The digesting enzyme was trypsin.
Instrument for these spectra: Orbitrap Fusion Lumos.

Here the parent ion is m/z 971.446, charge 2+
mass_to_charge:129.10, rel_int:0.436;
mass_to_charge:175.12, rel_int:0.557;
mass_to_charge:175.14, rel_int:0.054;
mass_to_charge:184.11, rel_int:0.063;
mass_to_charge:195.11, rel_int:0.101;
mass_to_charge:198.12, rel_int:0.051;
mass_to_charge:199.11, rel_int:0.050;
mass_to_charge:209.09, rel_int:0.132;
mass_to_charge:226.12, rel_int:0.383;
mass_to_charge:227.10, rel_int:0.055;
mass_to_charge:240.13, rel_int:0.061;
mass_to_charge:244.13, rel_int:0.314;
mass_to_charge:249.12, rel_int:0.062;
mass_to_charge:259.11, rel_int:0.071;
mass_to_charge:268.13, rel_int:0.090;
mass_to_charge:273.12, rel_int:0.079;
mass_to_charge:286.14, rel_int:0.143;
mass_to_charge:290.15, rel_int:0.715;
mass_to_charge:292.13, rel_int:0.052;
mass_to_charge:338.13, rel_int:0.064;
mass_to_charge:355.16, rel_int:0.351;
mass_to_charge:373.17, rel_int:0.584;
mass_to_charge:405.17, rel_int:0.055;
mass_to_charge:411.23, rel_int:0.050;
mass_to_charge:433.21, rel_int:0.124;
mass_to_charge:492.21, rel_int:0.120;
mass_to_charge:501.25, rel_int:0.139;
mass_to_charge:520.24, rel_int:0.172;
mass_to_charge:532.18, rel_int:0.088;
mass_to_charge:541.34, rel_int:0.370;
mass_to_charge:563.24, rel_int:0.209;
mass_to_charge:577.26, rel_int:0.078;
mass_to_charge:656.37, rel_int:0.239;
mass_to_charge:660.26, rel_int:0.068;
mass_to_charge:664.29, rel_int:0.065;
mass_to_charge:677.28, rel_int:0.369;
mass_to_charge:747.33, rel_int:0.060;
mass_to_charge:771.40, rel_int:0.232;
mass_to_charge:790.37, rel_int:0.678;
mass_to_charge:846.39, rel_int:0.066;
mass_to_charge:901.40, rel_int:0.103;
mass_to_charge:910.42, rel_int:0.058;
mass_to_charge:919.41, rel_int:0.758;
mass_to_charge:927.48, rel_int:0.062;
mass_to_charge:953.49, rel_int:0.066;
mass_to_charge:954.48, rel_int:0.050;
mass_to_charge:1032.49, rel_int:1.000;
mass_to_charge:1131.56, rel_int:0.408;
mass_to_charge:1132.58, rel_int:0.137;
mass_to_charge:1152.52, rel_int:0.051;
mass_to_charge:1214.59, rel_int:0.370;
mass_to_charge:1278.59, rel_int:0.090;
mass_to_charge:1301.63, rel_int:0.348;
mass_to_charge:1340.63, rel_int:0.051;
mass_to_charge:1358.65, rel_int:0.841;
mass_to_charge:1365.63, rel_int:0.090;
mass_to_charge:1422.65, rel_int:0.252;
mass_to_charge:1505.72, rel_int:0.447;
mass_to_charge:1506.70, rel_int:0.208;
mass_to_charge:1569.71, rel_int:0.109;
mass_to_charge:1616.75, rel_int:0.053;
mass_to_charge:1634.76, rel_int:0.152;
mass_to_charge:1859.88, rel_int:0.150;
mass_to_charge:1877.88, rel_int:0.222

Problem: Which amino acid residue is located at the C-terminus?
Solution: Arginine, i.e. R.

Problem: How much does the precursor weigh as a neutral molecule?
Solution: Neutral mass: 1940.877 Da; formula: (m/z − 1.00728) × 2.

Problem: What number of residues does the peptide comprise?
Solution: Residues: 17.

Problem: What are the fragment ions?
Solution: y1 at 175.12; y2 at 290.15; y3 at 405.17; y5 at 563.24; y6 at 677.28; y7 at 790.37; y8 at 919.41; y9 at 1032.49; y10 at 1131.56; y11 at 1278.59; y12 at 1365.63; y13 at 1422.65; y14 at 1569.71; b2 at 244.13; b3 at 373.17; b4 at 520.24; b5 at 577.26; b6 at 664.29; b10 at 1152.52; y2-NH3 at 273.12; y6-NH3 at 660.26; y8-H2O at 901.40; y11-CH4SO at 1214.59; y12-CH4SO at 1301.63; y13-CH4SO at 1358.65; y14-CH4SO at 1505.72; y15-CH4SO at 1634.76; b2-H2O at 226.12; b2-NH3 at 227.10; b3-H2O at 355.16; b7-CH4SO at 747.33; FGS internal at 292.13

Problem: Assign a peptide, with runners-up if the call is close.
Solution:
- DKEFGSM[Oxidation]VLELNASDDR: confident, 99%

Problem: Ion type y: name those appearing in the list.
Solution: y1, y2, y3, y5, y6, y7, y8, y9, y10, y11, y12, y13 and y14.

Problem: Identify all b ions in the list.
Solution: b2, b3, b4, b5, b6 and b10.

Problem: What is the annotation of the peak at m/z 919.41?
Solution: What appears at m/z 919.41 is y8, namely the last 8 residues (ELNASDDR), charge 1+.